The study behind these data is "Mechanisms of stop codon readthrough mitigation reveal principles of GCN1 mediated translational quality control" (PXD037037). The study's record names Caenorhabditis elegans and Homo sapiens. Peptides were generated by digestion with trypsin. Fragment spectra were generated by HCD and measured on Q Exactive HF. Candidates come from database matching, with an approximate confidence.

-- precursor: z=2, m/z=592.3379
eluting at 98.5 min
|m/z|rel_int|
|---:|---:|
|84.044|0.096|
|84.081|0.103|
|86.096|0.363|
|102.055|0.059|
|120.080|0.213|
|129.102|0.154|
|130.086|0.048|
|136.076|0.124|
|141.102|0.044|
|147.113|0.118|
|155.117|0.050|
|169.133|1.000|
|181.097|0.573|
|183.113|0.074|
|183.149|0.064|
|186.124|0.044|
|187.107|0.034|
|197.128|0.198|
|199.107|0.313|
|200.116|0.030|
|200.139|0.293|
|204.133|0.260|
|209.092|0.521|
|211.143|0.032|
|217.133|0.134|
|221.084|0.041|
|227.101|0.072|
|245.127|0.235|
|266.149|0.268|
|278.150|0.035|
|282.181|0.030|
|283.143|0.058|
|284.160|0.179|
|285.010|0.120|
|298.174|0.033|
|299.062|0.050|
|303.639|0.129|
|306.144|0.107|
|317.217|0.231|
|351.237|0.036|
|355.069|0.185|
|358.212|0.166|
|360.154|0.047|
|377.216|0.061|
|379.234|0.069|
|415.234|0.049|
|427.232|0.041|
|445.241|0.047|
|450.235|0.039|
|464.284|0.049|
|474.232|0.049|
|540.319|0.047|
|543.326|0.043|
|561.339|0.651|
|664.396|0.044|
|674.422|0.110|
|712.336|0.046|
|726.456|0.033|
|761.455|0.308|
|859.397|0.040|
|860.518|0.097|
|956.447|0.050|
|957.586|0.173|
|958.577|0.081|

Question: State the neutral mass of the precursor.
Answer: Evaluating 2 × (m/z − 1.00728) gives 1182.661 Da.

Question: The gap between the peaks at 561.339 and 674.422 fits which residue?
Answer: Taking the difference yields 113.083, in agreement with leucine or isoleucine (L/I), residue mass 113.084.

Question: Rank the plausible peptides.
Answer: EPPVSLPFLGK
Estimated confidence: very strong, 99%

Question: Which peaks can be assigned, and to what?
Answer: 84.044 = imm(E-18), 84.081 = imm(K-17), 86.096 = imm(L/I), 102.055 = a1, 120.080 = imm(F), 129.102 = y1-18, 130.086 = y1-17, 147.113 = y1, 169.133 = int. PV-28, 183.149 = int. LP-28, 186.124 = y2-18, 187.107 = y2-17, 197.128 = int. PV, 199.107 = a2, 204.133 = y2, 209.092 = b2-18, 211.143 = int. LP, 217.133 = int. PF-28, 227.101 = b2, 245.127 = int. PF, 266.149 = int. PVS-18, 284.160 = int. PVS, 298.174 = int. SLP, 306.144 = b3-18, 317.217 = y3, 358.212 = int. LPF, 415.234 = int. PFLG, 445.241 = int. SLPF, 464.284 = y4, 561.339 = y5, 674.422 = y6, 761.455 = y7, 860.518 = y8, 957.586 = y9

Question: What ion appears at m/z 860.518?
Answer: The peak at m/z 860.518 is y8: the last 8 residues (VSLPFLGK), charge 1+.

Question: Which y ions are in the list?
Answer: y1, y2, y3, y4, y5, y6, y7, y8 and y9.

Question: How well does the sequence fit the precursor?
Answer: The calculated m/z comes out at 592.3397, for an error of -3.0 ppm.

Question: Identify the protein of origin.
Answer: GPI ethanolamine phosphate transferase 3, catalytic subunit (PIGO, Q8TEQ8, Homo sapiens), residues 93 to 103.